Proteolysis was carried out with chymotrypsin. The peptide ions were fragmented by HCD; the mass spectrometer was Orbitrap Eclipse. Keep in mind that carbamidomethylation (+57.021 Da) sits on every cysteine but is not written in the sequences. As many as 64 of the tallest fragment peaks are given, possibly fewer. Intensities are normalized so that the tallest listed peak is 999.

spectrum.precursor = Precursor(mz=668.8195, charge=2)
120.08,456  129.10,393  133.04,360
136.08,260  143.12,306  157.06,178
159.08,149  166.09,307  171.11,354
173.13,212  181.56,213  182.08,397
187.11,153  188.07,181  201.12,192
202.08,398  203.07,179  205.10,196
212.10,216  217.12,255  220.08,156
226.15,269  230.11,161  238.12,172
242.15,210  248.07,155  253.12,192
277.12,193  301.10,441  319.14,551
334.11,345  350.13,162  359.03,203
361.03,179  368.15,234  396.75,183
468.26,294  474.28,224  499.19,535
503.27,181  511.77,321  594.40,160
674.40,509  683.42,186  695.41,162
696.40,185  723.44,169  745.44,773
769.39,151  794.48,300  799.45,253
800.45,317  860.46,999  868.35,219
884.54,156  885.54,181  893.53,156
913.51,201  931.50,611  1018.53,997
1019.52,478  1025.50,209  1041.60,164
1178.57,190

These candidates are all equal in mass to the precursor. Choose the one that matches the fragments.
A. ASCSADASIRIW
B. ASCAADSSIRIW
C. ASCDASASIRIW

A fits best. b and y ions matched: 9 for A, 6 for B and 7 for C.

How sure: near certain
Assigned peaks: 205.10 -> y1, 474.28 -> y3, 674.40 -> y5, 745.44 -> y6, 860.46 -> y7, 931.50 -> y8, 1018.53 -> y9, 1178.57 -> y10, 159.08 -> b2, 301.10 -> b3-18, 133.04 -> immonium C(cam)